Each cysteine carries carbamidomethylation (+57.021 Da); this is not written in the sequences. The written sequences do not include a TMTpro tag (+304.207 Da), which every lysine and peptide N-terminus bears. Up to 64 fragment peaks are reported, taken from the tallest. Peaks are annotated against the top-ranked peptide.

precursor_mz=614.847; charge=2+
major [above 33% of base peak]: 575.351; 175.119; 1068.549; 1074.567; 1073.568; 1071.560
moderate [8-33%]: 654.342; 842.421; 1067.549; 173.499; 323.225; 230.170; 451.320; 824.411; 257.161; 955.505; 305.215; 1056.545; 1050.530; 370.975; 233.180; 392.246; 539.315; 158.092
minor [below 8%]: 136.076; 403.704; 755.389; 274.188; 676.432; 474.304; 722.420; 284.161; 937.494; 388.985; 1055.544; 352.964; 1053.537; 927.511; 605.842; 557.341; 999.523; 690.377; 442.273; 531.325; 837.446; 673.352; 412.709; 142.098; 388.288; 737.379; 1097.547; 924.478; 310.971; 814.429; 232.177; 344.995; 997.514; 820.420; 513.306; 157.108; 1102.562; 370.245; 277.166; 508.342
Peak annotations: 175.119 y(1), 274.188 y(2), 474.304 y(4), 575.351 y(5), 690.377 y(6), 837.446 y(7), 392.246 b(1), 539.315 b(2), 654.342 b(3), 755.389 b(4), 842.421 b(5), 955.505 b(6), 157.108 y(1)-18, 158.092 y(1)-17, 257.161 y(2)-17, 370.245 y(3)-17, 557.341 y(5)-18, 673.352 y(6)-17, 820.420 y(7)-17, 737.379 b(4)-18, 824.411 b(5)-18, 937.494 b(6)-18, 814.429 a(5), 927.511 a(6), 605.842 precursor-18^2+, 305.215 tag ion
Best candidate: SFDTSLVR (confident)
Mods: only the fixed ones
Explained intensity: 45%
Cleavages seen: 7 of 7
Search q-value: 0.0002
Source protein: Renin receptor (Atp6ap2, Q6AXS4)
Residues: 269-276
Protein's organism: Rattus norvegicus
Order not shown by the fragments: none

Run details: Organism(s): Rattus norvegicus. Sample conditions: material: whole brain. Protein cleavage by trypsin. Instrument: Orbitrap Fusion, HCD.